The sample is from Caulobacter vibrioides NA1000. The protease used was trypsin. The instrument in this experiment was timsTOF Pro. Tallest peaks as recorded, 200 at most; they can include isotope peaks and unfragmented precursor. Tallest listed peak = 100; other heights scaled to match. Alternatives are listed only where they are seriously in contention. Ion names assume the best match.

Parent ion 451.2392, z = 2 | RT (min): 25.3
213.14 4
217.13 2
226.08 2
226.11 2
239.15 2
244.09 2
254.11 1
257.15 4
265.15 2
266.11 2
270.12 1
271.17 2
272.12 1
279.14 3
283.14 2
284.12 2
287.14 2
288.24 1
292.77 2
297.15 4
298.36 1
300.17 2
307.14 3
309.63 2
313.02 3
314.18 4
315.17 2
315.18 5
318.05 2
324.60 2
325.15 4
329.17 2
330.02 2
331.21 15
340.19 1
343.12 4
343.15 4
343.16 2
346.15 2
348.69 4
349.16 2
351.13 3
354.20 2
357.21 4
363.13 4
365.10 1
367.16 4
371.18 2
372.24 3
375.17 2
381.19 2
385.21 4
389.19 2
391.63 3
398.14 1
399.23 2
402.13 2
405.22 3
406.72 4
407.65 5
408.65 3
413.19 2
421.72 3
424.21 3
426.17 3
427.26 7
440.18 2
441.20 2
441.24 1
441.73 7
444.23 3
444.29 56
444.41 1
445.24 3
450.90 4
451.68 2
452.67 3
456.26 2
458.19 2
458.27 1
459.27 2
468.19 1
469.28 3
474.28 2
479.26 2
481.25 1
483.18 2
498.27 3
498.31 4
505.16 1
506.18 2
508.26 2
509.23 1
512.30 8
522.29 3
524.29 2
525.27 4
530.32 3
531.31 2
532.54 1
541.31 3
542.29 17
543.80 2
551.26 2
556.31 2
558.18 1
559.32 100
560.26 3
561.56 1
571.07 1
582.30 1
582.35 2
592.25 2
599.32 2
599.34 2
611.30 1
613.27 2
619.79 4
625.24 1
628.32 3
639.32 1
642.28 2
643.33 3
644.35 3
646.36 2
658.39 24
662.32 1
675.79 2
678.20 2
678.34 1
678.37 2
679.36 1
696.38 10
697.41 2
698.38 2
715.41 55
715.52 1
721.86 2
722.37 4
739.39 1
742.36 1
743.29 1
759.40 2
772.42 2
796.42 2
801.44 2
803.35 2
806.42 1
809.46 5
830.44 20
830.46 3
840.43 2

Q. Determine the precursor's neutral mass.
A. With 1.00728 as the proton mass, (m/z − 1.00728) × 2 = 900.464 Da.

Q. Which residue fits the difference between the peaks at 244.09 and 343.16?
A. Gap 99.07: valine (V), residue mass 99.07.

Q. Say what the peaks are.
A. 331.21 is y3 +GVR; 444.29 is y4 +I; 559.32 is y5 +D; 658.39 is y6 +V; 715.41 is y7 +G; 830.44 is y8 +D; 244.09 is b3 +ADG; 343.16 is b4 +V; 458.19 is b5 +D; 314.18 is y3-NH3; 427.26 is y4-NH3; 541.31 is y5-H2O; 542.29 is y5-NH3; 697.41 is y7-H2O; 698.38 is y7-NH3; 406.72 is y8-H2O^2; 226.08 is b3-H2O; 325.15 is b4-H2O; 440.18 is b5-H2O; 272.12 is internal DGV; 385.21 is internal GVDI

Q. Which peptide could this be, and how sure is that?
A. {"ADGVDIGVR": 0.99}

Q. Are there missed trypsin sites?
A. The peptide contains none.

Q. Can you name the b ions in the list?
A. b3, b4 and b5.